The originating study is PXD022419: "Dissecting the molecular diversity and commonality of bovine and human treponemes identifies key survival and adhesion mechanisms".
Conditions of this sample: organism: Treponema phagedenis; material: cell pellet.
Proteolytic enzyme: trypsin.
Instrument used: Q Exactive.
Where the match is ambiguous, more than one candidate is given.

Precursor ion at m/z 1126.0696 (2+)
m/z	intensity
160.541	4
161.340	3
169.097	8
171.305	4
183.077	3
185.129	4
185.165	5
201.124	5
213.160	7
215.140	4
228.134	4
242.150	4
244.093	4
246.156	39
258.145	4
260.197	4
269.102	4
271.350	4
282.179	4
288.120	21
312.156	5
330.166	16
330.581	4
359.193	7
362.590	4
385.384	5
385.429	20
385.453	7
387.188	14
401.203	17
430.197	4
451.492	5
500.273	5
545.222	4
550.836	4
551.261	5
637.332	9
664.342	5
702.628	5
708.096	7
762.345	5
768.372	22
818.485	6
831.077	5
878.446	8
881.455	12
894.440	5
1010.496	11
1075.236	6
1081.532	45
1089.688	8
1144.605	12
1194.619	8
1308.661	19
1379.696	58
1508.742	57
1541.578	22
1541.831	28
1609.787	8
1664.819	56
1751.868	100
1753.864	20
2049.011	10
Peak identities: int LA (185.13), b2 (215.14), int NL (228.13), y2 (246.16), int AVS (258.15), int TDA (288.12), b3-H2O (312.16), b3 (330.17), int TDAV (387.19), b4 (401.20), b5 (500.27), y5 (637.33), y6 (768.37), y7 (881.46), y8 (1010.50), y9 (1081.53), y10 (1194.62), y11 (1308.66), y12 (1379.70), y13 (1508.74), y15 (1664.82), y16 (1751.87)
Likeliest peptide: ITDAVSGVEANLAEIMYLDAR
Estimated confidence: confident
Mods: none; Formula: C97H159N25O34S; Monoisotopic mass: 2250.1202 Da; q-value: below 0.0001; Protein match: ABC transporter ATP-binding protein (FUT82_03055, A0A0B7GZ12); Protein positions: 285-305